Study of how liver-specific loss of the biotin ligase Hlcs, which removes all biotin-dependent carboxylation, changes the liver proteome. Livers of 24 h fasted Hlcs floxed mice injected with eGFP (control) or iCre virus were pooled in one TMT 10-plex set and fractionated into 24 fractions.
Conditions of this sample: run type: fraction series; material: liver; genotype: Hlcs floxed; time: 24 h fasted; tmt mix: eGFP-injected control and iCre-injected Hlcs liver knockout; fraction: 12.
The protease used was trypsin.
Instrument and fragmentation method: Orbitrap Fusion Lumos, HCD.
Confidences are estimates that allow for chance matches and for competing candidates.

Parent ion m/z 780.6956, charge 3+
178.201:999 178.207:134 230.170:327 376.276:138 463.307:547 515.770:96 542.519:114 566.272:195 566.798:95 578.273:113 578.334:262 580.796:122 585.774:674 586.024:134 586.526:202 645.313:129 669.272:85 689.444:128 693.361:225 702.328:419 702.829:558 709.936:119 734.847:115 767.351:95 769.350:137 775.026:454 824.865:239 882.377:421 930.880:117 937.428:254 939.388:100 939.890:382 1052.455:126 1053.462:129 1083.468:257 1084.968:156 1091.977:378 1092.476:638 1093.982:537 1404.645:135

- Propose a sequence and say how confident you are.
  1. RK(+229.16)EEEEEEDEDDDSK(+229.16) (confidence 99%)

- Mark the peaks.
  230.170 whole tag; 376.276 y1; 463.307 y2; 515.770 b6++; 578.334 y3; 693.361 y4; 702.328 b9++; 702.829 b9++ iso1; 930.880 b13-NH3++; 937.428 y6; 939.388 b13++; 1052.455 y7; 1053.462 y7 iso1

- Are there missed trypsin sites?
  2 altogether: after R1 and K2.

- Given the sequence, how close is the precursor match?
  The m/z calculates to 780.6957, so the error is -0.2 ppm.